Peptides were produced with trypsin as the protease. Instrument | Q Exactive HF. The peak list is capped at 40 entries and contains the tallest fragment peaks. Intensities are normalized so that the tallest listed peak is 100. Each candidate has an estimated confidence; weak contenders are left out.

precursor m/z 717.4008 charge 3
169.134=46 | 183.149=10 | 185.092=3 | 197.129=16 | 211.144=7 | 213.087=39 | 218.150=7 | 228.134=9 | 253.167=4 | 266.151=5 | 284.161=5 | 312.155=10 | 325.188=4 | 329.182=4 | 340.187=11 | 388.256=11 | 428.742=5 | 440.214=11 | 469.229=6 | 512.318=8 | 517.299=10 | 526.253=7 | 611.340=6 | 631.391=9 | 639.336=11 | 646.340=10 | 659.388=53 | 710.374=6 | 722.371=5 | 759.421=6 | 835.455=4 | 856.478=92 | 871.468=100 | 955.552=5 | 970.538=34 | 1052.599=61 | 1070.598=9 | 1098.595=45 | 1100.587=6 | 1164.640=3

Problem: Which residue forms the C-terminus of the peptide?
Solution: K, that is, lysine.

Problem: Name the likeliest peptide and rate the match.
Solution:
1. LRELFPDVQPVPLEEGIAK [99%]

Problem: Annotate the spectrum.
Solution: 169.13 -> int PV-CO, 183.15 -> int PL-CO, 185.09 -> int PD-CO, 197.13 -> int PV, 211.14 -> int PL, 213.09 -> int PD, 218.15 -> y2, 228.13 -> int VQ, 253.17 -> b2-NH3, 312.16 -> int PDV, 325.19 -> int VQP, 340.19 -> int PLE, 388.26 -> y4, 428.74 -> y8²⁺, 440.21 -> int PDVQ, 469.23 -> int PLEE, 512.32 -> b4, 517.30 -> y5, 526.25 -> int PLEEG, 631.39 -> a5, 639.34 -> int PLEEGI, 646.34 -> y6, 659.39 -> b5, 759.42 -> y7, 856.48 -> y8, 871.47 -> b7, 955.55 -> y9, 970.54 -> b8, 1052.60 -> y10, 1070.60 -> a9, 1098.60 -> b9